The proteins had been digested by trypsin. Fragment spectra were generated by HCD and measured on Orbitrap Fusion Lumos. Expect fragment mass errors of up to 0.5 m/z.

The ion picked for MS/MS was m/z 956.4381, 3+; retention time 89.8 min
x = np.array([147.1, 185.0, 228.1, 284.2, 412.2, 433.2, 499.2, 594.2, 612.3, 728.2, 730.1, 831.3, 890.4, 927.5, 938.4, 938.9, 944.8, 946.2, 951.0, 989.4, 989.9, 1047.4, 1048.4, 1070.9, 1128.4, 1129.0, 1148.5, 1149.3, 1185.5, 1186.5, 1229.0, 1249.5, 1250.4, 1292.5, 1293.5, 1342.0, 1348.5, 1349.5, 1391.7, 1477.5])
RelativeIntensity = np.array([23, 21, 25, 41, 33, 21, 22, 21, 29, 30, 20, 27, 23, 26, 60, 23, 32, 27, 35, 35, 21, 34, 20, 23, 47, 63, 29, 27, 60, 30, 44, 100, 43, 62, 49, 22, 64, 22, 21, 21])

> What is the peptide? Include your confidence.
SPVQSIDYTGDEVQVTTTDGM(ox)GHSAQK
Reliability: 0.99
Close rivals: none close

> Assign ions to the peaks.
y1 at 147.1; y4 at 433.2; y8 at 831.3; y9 at 946.2; y10 at 1047.4; y11 at 1148.5; y12 at 1249.5; y13 at 1348.5; y18 2+ at 938.9; y19 2+ at 989.4; y20 2+ at 1070.9; y21 2+ at 1129.0; y22 2+ at 1185.5; y23 2+ at 1229.0; y25 2+ at 1342.0; y26 3+ at 927.5; b2 at 185.0; b3 at 284.2; b4 at 412.2; b5 at 499.2; b6 at 612.3; b8 at 890.4; b13 at 1391.7; b6-H2O at 594.2; y14-H2O 2+ or y14-NH3 2+ at 730.1; b12 or y24 2+ at 1292.5; y12 isotope at 1250.4; y13 isotope at 1349.5

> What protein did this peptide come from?
Lysine-specific histone demethylase 1B (Kdm1b, Q8CIG3), residues 602 to 628.

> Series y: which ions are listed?
y1, y4, y8, y9, y10, y11, y12, y13, y18, y19, y20, y21, y22, y23, y25 and y26.

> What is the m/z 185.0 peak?
The peak at m/z 185.0 comes from b2, that is, the first 2 residues (SP), charge 1+.

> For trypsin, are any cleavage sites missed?
None.